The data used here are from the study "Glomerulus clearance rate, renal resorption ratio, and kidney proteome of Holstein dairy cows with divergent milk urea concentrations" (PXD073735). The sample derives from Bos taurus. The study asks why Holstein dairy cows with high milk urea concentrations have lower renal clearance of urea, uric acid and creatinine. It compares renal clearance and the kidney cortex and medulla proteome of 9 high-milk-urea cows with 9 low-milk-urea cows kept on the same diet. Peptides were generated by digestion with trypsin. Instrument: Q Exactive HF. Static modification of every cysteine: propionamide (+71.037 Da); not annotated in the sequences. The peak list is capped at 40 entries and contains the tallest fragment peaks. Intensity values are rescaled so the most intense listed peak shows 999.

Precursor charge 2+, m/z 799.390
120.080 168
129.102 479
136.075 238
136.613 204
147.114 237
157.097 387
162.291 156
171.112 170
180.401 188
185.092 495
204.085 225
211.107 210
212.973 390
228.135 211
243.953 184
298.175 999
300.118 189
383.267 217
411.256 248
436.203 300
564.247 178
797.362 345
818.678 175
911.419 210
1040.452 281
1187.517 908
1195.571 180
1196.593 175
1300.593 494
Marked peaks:
436.20 y4
797.36 y7
911.42 y8
1040.45 y9
1187.52 y10
1300.59 y11
185.09 b2
298.18 b3
411.26 b4
157.10 a2
120.08 imm(F)
136.08 imm(Y)
Best match: SPIIFENPTYSSKD
Confidence: 99%
Mods: none
Molecular formula: C72H108N16O25
Calculated mass: 1596.7672 Da
Cleavages seen: 7 of 13
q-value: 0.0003
From protein: Low-density lipoprotein receptor-related protein 2 (LRP2, F1N6H1)
Organism: Bos taurus
Termini: one end was not made by the enzyme
Order taken from the database: S1-P2, P8-Y10, S11-D14